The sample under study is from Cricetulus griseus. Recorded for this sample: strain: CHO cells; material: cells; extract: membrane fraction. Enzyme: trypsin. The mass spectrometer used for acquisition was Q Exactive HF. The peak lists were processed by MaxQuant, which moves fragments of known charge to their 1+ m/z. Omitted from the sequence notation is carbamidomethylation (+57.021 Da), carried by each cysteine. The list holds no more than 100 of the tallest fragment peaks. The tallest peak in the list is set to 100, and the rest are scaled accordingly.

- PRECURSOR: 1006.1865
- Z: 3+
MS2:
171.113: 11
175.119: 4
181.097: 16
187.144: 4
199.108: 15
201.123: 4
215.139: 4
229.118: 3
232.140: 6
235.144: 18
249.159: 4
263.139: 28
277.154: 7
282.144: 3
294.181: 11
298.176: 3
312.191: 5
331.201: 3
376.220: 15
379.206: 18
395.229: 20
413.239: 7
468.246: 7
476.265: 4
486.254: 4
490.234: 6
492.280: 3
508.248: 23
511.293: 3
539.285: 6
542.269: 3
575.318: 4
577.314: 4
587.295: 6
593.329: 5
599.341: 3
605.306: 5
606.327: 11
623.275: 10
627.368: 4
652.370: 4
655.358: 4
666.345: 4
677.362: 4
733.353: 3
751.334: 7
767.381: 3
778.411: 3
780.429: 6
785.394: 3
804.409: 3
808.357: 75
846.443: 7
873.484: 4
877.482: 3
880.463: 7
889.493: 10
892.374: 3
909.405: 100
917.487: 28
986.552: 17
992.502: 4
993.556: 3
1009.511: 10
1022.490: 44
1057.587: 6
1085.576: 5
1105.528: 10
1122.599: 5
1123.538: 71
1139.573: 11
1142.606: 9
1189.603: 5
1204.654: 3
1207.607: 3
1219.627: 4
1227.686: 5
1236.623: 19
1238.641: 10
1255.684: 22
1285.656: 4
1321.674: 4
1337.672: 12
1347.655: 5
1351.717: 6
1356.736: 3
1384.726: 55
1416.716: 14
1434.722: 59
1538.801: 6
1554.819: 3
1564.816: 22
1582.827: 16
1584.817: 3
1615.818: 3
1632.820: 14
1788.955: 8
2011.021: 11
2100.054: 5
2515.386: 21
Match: VYIYLQHPAGIEPTPTLTLTGQDEFGR (confidence 0.99)
Mods: none; Chemical formula: C138H210N34O42; Intensity explained: 75%; Cleavages seen: 23 of 26; Measured neutral mass: 3015.538 Da
Interpreted peaks: y8 909.405 | y7 808.357 | y10 1123.538 | y13 1434.722 | b12 1384.726 | y9 1022.490 | b7 917.487 | b2 263.139 | y4 508.248 | b14-H2O 1564.816 | b11 1255.684 | y11 1236.623 | a2 235.144 | y3 379.206 | int. PT-H2O 181.097 | b14 1582.827 | b3 376.220 | int. PT 199.108 | y15 1632.820 | y13-H2O 1416.716 | y12 1337.672 | int. GI 171.113 | int. PTL-H2O 294.181 | y5 623.275 | y10-H2O 1105.528 | a7 889.493 | b10 1142.606 | int. TPTL 413.239 | int. YI 277.154 | y6 751.334 | int. PAGIE 468.246 | a9 1057.587 | b6 780.429 | y2 232.140 | b4 539.285 | a11 1227.686 | int. PTL 312.191 | y20 2100.054 | b9 1085.576 | int. YI-CO 249.159 | y1 175.119 | b5 652.370 | int. TL 215.139 | int. TL-CO 187.144 | int. PTLTLT 627.368 | a12 1356.736 | a4 511.293 | int. YLQH 542.269 | y8-NH3 892.374